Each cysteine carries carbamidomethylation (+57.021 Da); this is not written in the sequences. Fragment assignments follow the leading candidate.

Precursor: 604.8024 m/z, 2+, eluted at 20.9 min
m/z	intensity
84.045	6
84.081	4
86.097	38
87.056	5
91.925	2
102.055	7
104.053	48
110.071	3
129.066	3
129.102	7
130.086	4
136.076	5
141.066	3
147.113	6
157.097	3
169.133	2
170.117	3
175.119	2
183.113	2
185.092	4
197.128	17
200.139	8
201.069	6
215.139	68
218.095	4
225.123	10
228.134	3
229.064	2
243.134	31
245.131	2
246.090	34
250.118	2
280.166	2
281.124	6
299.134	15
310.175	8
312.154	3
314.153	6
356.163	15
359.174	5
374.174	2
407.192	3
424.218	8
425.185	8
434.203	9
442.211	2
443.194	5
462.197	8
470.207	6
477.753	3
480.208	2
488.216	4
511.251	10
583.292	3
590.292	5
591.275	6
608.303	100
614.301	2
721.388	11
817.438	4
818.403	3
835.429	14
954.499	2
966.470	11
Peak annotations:
m/z 147.113: y1
m/z 310.175: y2
m/z 424.218: y3
m/z 511.251: y4
m/z 608.303: y5
m/z 721.388: y6
m/z 835.429: y7
m/z 966.470: y8
m/z 243.134: b2
m/z 374.174: b3
m/z 488.216: b4
m/z 129.102: y1-H2O
m/z 130.086: y1-NH3
m/z 407.192: y3-NH3
m/z 590.292: y5-H2O
m/z 591.275: y5-NH3
m/z 818.403: y7-NH3
m/z 225.123: b2-H2O
m/z 356.163: b3-H2O
m/z 470.207: b4-H2O
m/z 583.292: b5-H2O
m/z 102.055: a1
m/z 215.139: a2
m/z 157.097: int(PS-CO)
m/z 185.092: int(PS)
m/z 200.139: int(NI-CO)
m/z 218.095: int(MN-CO)
m/z 228.134: int(NI)
m/z 245.131: int(LM)
m/z 246.090: int(MN)
m/z 281.124: int(PSN-H2O)
m/z 299.134: int(PSN)
m/z 359.174: int(LMN)
m/z 462.197: int(PSNY)
m/z 84.045: immonium E-H2O
m/z 84.081: immonium K-NH3
m/z 86.097: immonium L/I
m/z 87.056: immonium N
m/z 104.053: immonium M
m/z 136.076: immonium Y
Best candidate: ELMNIPSNYK 0.99
Cleavages seen: 8 of 9

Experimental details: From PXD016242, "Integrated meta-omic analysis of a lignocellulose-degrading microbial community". Recorded for this sample: organism: SEM1b microbial consortium (Ruminiclostridium thermocellum, Coprothermobacter proteolyticus, Methanothermobacter thermautotrophicus and others); material: cells from culture; medium: spruce cellulose medium; time: 13 h. Protease for the digest: trypsin. Mass spectrometer Q Exactive, fragmentation HCD.